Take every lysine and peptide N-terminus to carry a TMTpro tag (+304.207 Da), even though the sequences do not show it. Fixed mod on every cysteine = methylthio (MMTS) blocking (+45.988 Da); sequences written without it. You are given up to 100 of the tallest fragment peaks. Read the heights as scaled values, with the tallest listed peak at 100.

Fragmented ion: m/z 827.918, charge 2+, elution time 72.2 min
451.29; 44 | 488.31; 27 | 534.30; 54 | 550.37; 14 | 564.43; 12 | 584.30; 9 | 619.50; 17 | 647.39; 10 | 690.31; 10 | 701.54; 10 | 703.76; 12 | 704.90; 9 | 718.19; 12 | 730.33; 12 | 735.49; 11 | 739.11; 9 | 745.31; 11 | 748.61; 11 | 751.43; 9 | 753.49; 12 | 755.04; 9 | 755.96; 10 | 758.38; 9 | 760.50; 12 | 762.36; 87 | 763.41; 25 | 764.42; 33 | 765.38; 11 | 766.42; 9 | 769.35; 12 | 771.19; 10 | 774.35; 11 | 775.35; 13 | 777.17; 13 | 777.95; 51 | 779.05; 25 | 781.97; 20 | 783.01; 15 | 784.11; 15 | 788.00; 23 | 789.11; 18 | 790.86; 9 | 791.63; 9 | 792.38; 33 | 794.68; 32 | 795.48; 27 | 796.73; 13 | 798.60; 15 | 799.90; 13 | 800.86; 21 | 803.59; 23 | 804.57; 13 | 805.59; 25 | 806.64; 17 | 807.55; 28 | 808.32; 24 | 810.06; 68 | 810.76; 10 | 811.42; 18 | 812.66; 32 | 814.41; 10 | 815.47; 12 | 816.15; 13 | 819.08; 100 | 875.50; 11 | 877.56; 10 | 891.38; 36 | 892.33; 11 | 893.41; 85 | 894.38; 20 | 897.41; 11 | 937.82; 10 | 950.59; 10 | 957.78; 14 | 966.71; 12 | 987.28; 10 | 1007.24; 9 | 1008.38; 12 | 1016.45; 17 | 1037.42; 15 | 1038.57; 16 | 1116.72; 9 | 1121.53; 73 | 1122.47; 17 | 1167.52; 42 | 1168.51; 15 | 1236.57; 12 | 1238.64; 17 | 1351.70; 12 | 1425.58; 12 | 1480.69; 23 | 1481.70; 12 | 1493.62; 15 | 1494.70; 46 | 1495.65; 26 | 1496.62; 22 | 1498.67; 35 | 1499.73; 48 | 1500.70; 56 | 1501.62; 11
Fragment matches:
mz,ion
488.31,y4
764.42,y6 +FE
893.41,y7 +E
1008.38,y8 +D
1121.53,y9 +L
1236.57,y10 +D
534.30,b2 +ND
647.39,b3 +L
762.36,b4 +D
891.38,b5 +E
1038.57,b6 +F
1167.52,b7 +E
1238.64,b8 +A
1351.70,b9 +L
1480.69,b10 +E
745.31,b4-NH3
819.08,prec-H2O^2
763.41,b4+i
765.38,y6+i
892.33,b5+i
894.38,y7+i
1122.47,y9+i
1168.51,b7+i
1481.70,b10+i
Putative peptide: NDLDEFEALER (prob. 0.99)
Monoisotopic mass: 1653.8171 Da
Share of listed intensity explained: 36%
Source protein: Centromere-associated protein E (CENPE, Q02224)
Residues: 532-542
Measured neutral mass: 1653.821 Da
Order taken from the database: none

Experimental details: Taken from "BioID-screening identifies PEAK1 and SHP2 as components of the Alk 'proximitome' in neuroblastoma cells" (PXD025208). Biological source: Homo sapiens. Sample conditions: strain: neuroblastoma cell line expressing inducible ALK-BirA*; material: cells; extract: streptavidin pull-down of biotinylated proteins. Peptides were generated by digestion with trypsin. Setup: Orbitrap Fusion Lumos, CID. Expect fragment mass errors of up to 0.5 m/z.